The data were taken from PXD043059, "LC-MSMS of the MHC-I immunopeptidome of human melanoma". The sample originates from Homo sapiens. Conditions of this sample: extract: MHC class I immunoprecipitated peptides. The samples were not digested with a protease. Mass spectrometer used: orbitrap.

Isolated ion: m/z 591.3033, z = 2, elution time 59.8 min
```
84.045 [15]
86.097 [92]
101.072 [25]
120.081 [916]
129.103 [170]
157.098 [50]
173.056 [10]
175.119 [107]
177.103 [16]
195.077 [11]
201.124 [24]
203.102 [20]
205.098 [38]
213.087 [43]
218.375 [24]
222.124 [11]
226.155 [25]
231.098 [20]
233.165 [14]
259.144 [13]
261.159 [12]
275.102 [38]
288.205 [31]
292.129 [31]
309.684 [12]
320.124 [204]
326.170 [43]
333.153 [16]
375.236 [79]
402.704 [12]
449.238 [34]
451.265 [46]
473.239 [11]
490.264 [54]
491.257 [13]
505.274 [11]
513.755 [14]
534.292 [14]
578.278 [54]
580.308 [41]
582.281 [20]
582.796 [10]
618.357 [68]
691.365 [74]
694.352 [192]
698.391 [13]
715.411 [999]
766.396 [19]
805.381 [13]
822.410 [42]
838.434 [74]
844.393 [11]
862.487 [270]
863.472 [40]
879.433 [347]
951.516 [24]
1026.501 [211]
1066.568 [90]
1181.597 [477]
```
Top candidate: ETLFLESTNK (confidence 90%)
Elemental formula: C52H84N12O19
Calculated mass: 1180.5976 Da
Intensity explained: 30%
Bond coverage: 6 of 9
Precursor neutral mass: 1180.592 Da
Identified fragments:
```
84.045 [15] [Imm-E-H2O]
86.097 [92] [Imm-L/I]
101.072 [25] [?]
120.081 [916] [Imm-F]
129.103 [170] [y1-H2O]
157.098 [50] [?]
173.056 [10] [?]
175.119 [107] [?]
177.103 [16] [?]
195.077 [11] [?]
201.124 [24] [?]
203.102 [20] [a2]
205.098 [38] [?]
213.087 [43] [b2-H2O]
218.375 [24] [?]
222.124 [11] [?]
226.155 [25] [?]
231.098 [20] [b2]
233.165 [14] [?]
259.144 [13] [?]
261.159 [12] [y2]
275.102 [38] [?]
288.205 [31] [?]
292.129 [31] [?]
309.684 [12] [?]
320.124 [204] [?]
326.170 [43] [b3-H2O]
333.153 [16] [?]
375.236 [79] [?]
402.704 [12] [?]
449.238 [34] [y4]
451.265 [46] [?]
473.239 [11] [b4-H2O]
490.264 [54] [?]
491.257 [13] [b4]
505.274 [11] [?]
513.755 [14] [?]
534.292 [14] [?]
578.278 [54] [y5]
580.308 [41] [?]
582.281 [20] [?]
582.796 [10] [prec-NH3++]
618.357 [68] [?]
691.365 [74] [y6]
694.352 [192] [?]
698.391 [13] [?]
715.411 [999] [?]
766.396 [19] [?]
805.381 [13] [?]
822.410 [42] [?]
838.434 [74] [y7]
844.393 [11] [?]
862.487 [270] [?]
863.472 [40] [?]
879.433 [347] [?]
951.516 [24] [y8]
1026.501 [211] [?]
1066.568 [90] [?]
1181.597 [477] [?]
```